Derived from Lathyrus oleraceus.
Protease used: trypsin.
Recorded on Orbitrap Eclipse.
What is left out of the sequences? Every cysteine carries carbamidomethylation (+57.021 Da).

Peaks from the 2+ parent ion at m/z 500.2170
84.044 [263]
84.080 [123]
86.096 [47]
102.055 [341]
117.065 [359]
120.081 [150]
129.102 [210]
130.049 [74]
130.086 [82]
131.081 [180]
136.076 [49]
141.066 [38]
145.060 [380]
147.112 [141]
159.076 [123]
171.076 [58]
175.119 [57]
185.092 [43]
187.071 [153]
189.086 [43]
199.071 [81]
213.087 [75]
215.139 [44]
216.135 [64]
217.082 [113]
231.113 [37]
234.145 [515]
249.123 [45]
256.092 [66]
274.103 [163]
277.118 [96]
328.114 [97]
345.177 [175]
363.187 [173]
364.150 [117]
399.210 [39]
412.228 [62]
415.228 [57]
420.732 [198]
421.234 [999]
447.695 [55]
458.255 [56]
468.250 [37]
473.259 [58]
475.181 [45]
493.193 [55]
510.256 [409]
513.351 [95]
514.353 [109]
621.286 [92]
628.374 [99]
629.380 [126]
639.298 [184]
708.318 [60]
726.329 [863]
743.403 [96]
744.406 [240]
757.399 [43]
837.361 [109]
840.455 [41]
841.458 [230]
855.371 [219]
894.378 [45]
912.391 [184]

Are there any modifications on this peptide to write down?
No, none.

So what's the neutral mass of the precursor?
It is 998.419 Da, since (m/z − 1.00728) × 2 gives that value.

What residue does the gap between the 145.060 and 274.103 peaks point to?
The distance between the peaks is 129.043, which fits the residue mass of glutamate (E), 129.043.

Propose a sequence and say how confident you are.
SGESEFESK (secure, 99%)

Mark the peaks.
84.044 (E-H2O immonium), 84.080 (K-NH3 immonium), 102.055 (E immonium), 117.065 (a2), 120.081 (F immonium), 129.102 (y1-H2O), 130.086 (y1-NH3), 145.060 (b2), 147.112 (y1), 187.071 (int. GE), 189.086 (int. ES-CO), 199.071 (int. ES-H2O), 216.135 (y2-H2O), 217.082 (int. ES), 234.145 (y2), 249.123 (int. EF-CO), 256.092 (b3-H2O), 274.103 (b3), 277.118 (int. EF), 345.177 (y3-H2O), 363.187 (y3), 364.150 (int. SEF), 447.695 (y8-H2O++), 493.193 (int. ESEF), 510.256 (y4), 621.286 (y5-H2O), 639.298 (y5), 708.318 (y6-H2O), 726.329 (y6), 837.361 (y7-H2O), 855.371 (y7), 894.378 (y8-H2O), 912.391 (y8)
Likely also present: SAPDDIRPK (2+), giving 159.076 (b2), 513.351 (y4), 628.374 (y5), 743.403 (y6), 840.455 (y7)